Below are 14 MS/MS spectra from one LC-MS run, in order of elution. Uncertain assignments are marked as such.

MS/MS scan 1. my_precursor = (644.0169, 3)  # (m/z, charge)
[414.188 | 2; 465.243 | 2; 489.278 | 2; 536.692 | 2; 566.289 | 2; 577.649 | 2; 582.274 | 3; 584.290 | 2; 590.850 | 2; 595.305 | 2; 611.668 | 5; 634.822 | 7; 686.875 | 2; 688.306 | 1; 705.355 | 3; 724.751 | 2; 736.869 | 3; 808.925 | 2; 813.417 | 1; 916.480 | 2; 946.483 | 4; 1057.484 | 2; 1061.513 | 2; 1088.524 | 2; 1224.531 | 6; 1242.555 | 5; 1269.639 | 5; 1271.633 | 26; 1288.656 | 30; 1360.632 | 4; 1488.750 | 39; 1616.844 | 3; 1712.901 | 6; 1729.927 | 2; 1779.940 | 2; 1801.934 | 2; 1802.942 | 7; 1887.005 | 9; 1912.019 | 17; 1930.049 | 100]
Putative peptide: VTIKPAPETEKRPQDAK plus a sodium ion in place of a proton (+21.982 Da), site not determined [low, 40%]
Peak annotations: 808.925 is y14^2; 1488.750 is y13; 1616.844 is y14; 1712.901 is b15; 1729.927 is y15; 1930.049 is p

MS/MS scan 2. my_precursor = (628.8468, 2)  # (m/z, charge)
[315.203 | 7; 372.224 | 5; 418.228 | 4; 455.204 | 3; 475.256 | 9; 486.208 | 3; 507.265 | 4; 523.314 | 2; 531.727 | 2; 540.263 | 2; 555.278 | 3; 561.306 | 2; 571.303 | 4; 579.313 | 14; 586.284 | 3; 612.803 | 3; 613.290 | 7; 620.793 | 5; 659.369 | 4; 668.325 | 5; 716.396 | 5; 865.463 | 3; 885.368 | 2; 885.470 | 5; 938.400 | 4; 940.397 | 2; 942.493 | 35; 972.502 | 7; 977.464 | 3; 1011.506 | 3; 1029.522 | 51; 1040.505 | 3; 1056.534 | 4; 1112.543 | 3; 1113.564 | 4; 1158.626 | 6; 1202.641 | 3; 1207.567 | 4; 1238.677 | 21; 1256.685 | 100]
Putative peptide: VKSPELQAE(cam)AK [low, 60%] or VKSPELQAEAK(cam) [very low, 10%]
Same sequence; the site is what is uncertain.
Peak annotations (top candidate): 315.203 is b3; 475.256 is y4; 579.313 is y10^2; 586.284 is y5-NH3; 716.396 is y6; 942.493 is y8; 1011.506 is y9-H2O; 1029.522 is y9; 1256.685 is p

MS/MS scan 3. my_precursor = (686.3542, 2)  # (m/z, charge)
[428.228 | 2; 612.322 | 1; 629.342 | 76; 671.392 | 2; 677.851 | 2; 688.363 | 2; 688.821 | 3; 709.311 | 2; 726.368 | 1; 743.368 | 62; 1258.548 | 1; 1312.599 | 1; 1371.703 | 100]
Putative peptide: (cam)-RVDTVDPPYPR [very low, 25%] or RVD(cam)TVDPPYPR [very low, 15%]
Same sequence; the site is what is uncertain.
Peak annotations (top candidate): 428.228 is b3; 612.322 is y5-NH3; 629.342 is y5; 677.851 is p-NH3^2; 726.368 is y6-H2O; 743.368 is b6; 1371.703 is p

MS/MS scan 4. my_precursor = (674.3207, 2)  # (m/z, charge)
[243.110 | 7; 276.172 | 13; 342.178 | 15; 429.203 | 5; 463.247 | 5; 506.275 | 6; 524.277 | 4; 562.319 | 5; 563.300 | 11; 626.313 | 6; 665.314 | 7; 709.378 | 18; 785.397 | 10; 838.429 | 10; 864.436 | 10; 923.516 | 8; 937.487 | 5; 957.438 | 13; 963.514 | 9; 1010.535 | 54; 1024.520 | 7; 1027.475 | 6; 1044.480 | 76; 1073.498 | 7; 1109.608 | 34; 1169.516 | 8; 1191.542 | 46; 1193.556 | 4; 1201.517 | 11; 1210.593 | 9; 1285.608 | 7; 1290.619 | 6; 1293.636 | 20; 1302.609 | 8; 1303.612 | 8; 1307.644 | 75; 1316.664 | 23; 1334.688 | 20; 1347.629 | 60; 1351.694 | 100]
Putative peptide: (cam)-VFSGDGKDFYR [very low, 35%]
Peak annotations: 276.172 is a2; 665.314 is p-H2O^2; 785.397 is y6; 957.438 is y8; 1044.480 is y9; 1191.542 is y10; 1347.629 is p

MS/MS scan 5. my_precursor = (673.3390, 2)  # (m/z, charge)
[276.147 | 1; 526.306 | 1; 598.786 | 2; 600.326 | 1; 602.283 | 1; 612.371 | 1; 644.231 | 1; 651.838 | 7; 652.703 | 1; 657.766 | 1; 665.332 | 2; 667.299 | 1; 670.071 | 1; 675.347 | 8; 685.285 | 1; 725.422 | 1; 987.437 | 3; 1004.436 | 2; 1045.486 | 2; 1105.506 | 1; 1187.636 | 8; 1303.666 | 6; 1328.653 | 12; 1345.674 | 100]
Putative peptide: (carb)-DRVVEESELAR [very low, 30%]
Peak annotations: 987.437 is b8; 1187.636 is y10; 1345.674 is p

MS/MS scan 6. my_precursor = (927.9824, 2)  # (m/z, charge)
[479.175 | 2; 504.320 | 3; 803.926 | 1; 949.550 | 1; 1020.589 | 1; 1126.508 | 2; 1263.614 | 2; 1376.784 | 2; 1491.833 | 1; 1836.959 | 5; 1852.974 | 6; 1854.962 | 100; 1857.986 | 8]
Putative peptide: FTN(deam)DIKDAGYPKPIFK [high, 90%]
Calculated monoisotopic mass: 1853.9564 Da; Precursor mass error: -3.3 ppm; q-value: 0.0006
Peak annotations: 479.175 is b4; 504.320 is y4; 803.926 is y14^2; 949.550 is y8; 1020.589 is y9; 1126.508 is b10; 1376.784 is y12; 1491.833 is y13; 1854.962 is p

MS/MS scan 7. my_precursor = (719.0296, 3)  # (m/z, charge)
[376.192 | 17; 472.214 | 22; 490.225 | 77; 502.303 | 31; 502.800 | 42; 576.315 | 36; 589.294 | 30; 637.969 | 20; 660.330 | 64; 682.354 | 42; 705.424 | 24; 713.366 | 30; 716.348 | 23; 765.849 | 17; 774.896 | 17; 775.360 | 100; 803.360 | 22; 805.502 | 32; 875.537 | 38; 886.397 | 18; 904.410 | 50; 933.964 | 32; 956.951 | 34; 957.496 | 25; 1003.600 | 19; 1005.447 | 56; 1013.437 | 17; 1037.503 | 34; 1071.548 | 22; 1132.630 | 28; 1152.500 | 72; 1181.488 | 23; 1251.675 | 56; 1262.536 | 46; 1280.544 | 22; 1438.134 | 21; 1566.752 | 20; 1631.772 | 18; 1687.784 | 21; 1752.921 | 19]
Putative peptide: ILLQGT(-h2o)PVAQM(ox)TEDAVDAER [moderate, 75%]
Peak annotations: 472.214 is y4-H2O; 490.225 is y4; 589.294 is y5; 660.330 is y6; 705.424 is b7; 765.849 is y14-NH3^2; 775.360 is y7; 875.537 is b9; 886.397 is y8-H2O; 904.410 is y8; 1003.600 is b10; 1005.447 is y9; 1132.630 is b11-H2O; 1152.500 is y10; 1251.675 is b12; 1262.536 is y11-H2O; 1280.544 is y11

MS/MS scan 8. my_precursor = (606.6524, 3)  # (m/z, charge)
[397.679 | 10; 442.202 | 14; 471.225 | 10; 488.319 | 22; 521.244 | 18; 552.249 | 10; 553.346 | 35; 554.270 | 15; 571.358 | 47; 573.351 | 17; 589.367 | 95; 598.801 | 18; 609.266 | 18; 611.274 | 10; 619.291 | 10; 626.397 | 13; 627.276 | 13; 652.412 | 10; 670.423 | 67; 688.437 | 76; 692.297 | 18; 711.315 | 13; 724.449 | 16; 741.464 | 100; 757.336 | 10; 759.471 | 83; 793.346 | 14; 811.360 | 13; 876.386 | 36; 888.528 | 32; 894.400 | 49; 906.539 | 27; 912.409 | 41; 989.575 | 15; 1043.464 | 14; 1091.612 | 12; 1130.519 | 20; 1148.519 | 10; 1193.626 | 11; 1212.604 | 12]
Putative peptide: QEPSQGTTTFAVT(-h2o)SILR [low, 60%] or QEPSQGT(-h2o)TTFAVTSILR [very low, 10%] or QEPSQGTTT(-h2o)FAVTSILR [very low, 10%]
Same sequence; the site is what is uncertain.
Peak annotations (top candidate): 488.319 is y4; 552.249 is b5-H2O; 553.346 is y5-H2O; 571.358 is y5; 609.266 is b6-H2O; 627.276 is b6; 652.412 is y6-H2O; 670.423 is y6; 741.464 is y7; 811.360 is b8-H2O; 888.528 is y8; 912.409 is b9-H2O; 989.575 is y9; 1130.519 is b11-H2O; 1148.519 is b11

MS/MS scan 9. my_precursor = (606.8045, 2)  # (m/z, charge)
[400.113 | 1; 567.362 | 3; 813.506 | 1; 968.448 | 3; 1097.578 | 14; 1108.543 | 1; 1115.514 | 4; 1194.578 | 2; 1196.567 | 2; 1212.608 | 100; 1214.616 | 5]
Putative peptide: DFDFVPPVVR with a sodium ion in place of a proton (+21.982 Da) (unlocalised) [very low, 35%]
Peak annotations: 400.113 is b3; 567.362 is y5; 813.506 is y7; 1212.608 is p

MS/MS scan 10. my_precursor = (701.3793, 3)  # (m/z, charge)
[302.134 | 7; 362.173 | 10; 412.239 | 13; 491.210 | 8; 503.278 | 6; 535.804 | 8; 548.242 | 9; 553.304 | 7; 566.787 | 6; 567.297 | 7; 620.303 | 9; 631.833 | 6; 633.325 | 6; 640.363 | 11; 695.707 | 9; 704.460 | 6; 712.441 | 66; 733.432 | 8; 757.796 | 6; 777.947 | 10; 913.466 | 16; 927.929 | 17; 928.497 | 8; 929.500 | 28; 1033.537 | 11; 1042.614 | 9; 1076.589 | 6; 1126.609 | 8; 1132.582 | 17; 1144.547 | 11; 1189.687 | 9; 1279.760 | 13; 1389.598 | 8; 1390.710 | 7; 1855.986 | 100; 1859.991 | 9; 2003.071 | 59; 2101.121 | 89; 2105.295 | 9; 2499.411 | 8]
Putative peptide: VFDE(cam)FKPLVEEPQNLIK [low, 55%] or VFDEFK(cam)PLVEEPQNLIK [very low, 10%] or VFD(cam)EFKPLVEEPQNLIK [very low, 5%]
Same sequence; the site is what is uncertain.
Peak annotations (top candidate): 362.173 is b3; 412.239 is y7-H2O^2; 548.242 is b4; 640.363 is y11^2; 695.707 is p-NH3^3; 712.441 is y6; 777.947 is y13^2; 913.466 is b15-NH3^2; 928.497 is y15^2; 1033.537 is b8; 1132.582 is b9; 1390.710 is b11; 1855.986 is y15; 2003.071 is y16

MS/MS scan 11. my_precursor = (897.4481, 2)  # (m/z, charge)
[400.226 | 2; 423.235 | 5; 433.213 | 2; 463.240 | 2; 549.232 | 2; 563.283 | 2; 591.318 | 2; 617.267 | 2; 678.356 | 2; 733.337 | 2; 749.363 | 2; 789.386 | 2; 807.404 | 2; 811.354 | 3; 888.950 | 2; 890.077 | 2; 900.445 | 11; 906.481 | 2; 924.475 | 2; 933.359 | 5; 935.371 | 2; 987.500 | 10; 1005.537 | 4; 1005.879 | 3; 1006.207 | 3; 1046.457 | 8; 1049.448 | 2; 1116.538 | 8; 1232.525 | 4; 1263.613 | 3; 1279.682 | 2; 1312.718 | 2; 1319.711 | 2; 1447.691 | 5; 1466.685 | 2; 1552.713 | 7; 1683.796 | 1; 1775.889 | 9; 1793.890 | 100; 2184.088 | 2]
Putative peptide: LKSW(ox)FEPLVEDMQR [low, 40%]
Peak annotations: 678.356 is b5; 733.337 is y11^2; 789.386 is b6-H2O; 807.404 is b6; 888.950 is p-NH3^2; 987.500 is y8; 1116.538 is y9; 1263.613 is y10; 1447.691 is y11-H2O; 1552.713 is y12; 1793.890 is p

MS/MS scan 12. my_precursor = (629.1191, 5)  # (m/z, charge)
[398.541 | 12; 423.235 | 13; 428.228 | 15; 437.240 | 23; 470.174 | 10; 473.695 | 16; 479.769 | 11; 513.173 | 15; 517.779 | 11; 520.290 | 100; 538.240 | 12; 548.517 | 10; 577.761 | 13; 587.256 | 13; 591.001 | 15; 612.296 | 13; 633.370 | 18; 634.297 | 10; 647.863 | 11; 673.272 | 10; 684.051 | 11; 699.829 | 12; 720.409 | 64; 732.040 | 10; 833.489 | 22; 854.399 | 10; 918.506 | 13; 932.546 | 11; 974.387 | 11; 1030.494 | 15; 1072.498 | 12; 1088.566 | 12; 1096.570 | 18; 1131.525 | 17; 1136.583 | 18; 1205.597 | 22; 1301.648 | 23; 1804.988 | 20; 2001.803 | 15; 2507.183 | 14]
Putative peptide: SCRPNDVTCVFDPVHTISHTVISLPTFR [high, 90%]
Calculated monoisotopic mass: 3140.5536 Da; Precursor mass error: +1.8 ppm; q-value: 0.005
Peak annotations: 423.235 is y3; 520.290 is y4; 538.240 is b10^2; 633.370 is y5; 673.272 is b6; 720.409 is y6; 833.489 is y7; 932.546 is y8; 1804.988 is y16

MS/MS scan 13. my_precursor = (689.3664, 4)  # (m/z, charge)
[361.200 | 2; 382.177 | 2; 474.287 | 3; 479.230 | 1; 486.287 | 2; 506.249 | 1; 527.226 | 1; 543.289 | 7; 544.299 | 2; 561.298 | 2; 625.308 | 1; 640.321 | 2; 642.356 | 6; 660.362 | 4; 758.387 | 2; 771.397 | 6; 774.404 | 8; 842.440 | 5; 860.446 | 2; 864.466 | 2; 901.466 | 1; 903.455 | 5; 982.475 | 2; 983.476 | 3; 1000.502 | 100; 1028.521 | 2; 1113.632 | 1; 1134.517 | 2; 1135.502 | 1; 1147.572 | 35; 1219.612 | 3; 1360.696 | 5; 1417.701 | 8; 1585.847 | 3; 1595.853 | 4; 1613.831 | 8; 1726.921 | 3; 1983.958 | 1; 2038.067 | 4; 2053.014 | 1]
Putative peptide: ERGPEEEHLGILGPVIWAEVGDT(-h2o)IR [very low, 15%] or ERGPEEEHLGILGPVIWAE(-h2o)VGDTIR [very low, 10%] or ERGPEEEHLGILGPVIWAEVGD(-h2o)TIR [very low, 10%]
Same sequence; the site is what is uncertain.
Peak annotations (top candidate): 506.249 is y9-NH3^2; 543.289 is y5; 642.356 is y6; 660.362 is y12-H2O^2; 771.397 is y7; 842.440 is y8; 1028.521 is y9; 1134.517 is b10; 1360.696 is b12; 1417.701 is b13; 1613.831 is b15; 1726.921 is b16

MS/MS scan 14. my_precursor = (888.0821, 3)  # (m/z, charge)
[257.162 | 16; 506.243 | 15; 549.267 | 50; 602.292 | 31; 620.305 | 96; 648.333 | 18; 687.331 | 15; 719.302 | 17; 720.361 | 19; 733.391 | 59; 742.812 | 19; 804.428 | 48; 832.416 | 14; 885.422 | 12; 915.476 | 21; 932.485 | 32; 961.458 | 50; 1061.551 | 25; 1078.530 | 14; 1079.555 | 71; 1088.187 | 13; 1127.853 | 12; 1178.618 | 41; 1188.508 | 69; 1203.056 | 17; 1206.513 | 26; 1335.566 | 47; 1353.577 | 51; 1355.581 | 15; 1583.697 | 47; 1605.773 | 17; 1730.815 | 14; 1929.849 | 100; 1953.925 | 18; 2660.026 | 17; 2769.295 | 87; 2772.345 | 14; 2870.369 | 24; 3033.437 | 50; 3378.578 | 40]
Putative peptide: YYGGGYGSTQATFMVFQALAQ(-nh3)YQK [very low, 30%] or YYGGGYGSTQATFMVFQALAQYQ(-nh3)K [very low, 10%]
Same sequence; the site is what is uncertain.
Peak annotations (top candidate): 257.162 is y2-H2O; 506.243 is int. MVFQ; 549.267 is y4; 620.305 is y5; 720.361 is y12-NH3^2; 733.391 is y6; 804.428 is y7; 932.485 is y8; 1079.555 is y9; 1178.618 is y10; 1188.508 is b12-H2O; 1206.513 is b12; 1335.566 is b13-H2O; 1353.577 is b13; 1583.697 is b15; 1929.849 is b18

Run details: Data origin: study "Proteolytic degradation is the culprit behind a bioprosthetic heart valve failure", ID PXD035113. The specimen is from Homo sapiens. Proteolytic enzyme: trypsin. The instrument in this experiment was maXis.